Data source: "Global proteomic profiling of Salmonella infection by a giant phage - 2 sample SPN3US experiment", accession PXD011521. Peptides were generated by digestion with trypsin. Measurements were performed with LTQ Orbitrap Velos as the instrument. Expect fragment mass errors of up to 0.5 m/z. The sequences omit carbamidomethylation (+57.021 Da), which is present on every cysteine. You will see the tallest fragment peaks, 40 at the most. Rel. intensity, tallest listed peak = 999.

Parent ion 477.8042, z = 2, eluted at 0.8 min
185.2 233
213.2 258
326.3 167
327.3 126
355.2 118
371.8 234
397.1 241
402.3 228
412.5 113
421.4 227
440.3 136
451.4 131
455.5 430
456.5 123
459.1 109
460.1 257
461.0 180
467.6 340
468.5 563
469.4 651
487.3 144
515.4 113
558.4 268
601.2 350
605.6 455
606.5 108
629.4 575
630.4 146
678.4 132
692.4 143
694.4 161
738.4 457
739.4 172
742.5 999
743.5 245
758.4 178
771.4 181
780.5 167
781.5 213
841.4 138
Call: VILAAQIAR
Confidence in the match: confident
Modified residues: none; Formula: C43H79N13O11; Precursor error: -8.7 ppm; Bonds covered: 5 of 8; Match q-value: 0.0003; Measured neutral mass: 953.594 Da; Order not shown by the fragments: V1-I2, Q6-A8
Peak labels: 487.3 [y4] | 558.4 [y5] | 629.4 [y6] | 742.5 [y7] | 371.8 [y7^2+] | 213.2 [b2] | 326.3 [b3] | 780.5 [b8] | 692.4 [b7-NH3] | 185.2 [a2] | 440.3 [a5] | 630.4 [y6 M+1] | 743.5 [y7 M+1]